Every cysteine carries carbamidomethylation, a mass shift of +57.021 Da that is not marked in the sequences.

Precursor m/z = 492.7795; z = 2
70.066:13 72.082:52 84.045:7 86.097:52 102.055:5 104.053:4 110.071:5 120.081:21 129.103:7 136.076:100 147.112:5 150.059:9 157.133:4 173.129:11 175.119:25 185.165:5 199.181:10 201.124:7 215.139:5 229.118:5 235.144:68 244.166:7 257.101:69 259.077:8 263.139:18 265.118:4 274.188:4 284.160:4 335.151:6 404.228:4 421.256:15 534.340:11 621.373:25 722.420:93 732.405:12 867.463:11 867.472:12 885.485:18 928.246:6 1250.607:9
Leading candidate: VYTSLFVR
ID confidence: 99%
Alternatives: nothing close
Modifications: none
Monoisotopic mass: 983.5440 Da
Precursor error: +0.4 ppm
Share of listed intensity explained: 72%
Source protein: Dipeptidyl-peptidase V (SMACR_04565, A0A8S9A5Q7)
Protein positions: 194-201
Organism: Sordaria macrospora
Assignments: 72.082 immonium V, 86.097 immonium L/I, 120.081 immonium F, 136.076 immonium Y, 173.129 int(SL-CO), 175.119 y(1), 201.124 int(SL), 235.144 a(2), 263.139 b(2), 265.118 int(YT), 274.188 y(2), 404.228 y(3)-NH3, 421.256 y(3), 534.340 y(4), 621.373 y(5), 722.420 y(6), 867.472 y(7)-H2O, 885.485 y(7)

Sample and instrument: The sample was obtained from Sordaria macrospora. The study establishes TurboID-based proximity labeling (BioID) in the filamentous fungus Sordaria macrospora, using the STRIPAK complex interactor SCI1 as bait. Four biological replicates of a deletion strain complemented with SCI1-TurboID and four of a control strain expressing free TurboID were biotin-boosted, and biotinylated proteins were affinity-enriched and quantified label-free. The sample: material: mycelium; medium: Sordaria Westergaard's medium with 50 nM biotin and 40 mg/L arginine; time: 4 days growth; treatment: biotin boost 10 µM, 30 min; extract: biotin affinity purification (Strep-Tactin). Proteins were proteolysed with trypsin. Recorded on Q Exactive HF. Charge deconvolution was applied to those fragments whose charge was readable.